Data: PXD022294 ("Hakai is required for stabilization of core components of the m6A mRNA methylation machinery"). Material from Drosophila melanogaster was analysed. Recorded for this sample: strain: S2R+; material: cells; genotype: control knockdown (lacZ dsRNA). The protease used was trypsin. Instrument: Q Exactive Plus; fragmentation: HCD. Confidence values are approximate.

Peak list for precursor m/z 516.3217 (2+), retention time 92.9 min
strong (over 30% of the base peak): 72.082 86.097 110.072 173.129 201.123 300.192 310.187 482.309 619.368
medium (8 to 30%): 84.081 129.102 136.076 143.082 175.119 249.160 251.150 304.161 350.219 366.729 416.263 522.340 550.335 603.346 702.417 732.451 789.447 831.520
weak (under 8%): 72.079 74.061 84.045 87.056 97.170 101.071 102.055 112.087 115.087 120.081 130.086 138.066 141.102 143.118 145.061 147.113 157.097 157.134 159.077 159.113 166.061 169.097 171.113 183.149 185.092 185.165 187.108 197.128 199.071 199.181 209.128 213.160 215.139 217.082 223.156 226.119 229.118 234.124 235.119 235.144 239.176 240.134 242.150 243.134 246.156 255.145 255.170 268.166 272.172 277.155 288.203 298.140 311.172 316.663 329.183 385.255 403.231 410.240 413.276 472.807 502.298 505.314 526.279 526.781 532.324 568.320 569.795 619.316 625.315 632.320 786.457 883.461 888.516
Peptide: SIVLHPLPR
Chance of being right: 99%
Intensity explained: 65%
Measured neutral mass: 1030.629 Da
Residues the ladder does not order: none
Peak labels: {"72.082": "immonium V", "86.097": "immonium L/I", "110.072": "immonium H", "112.087": "immonium R-17", "173.129": "a2", "175.119": "y1", "185.165": "int IV-28", "201.123": "b2", "213.160": "int IV", "223.156": "int LH-28", "235.119": "int HP", "251.150": "int LH", "255.145": "y2-17", "272.172": "y2", "300.192": "b3", "310.187": "y5^2", "350.219": "int VLH", "366.729": "y6^2", "385.255": "y3", "413.276": "b4", "416.263": "y7^2", "472.807": "y8^2", "482.309": "y4", "522.340": "a5", "532.324": "b5-18", "550.335": "b5", "619.368": "y5", "732.451": "y6", "831.520": "y7"}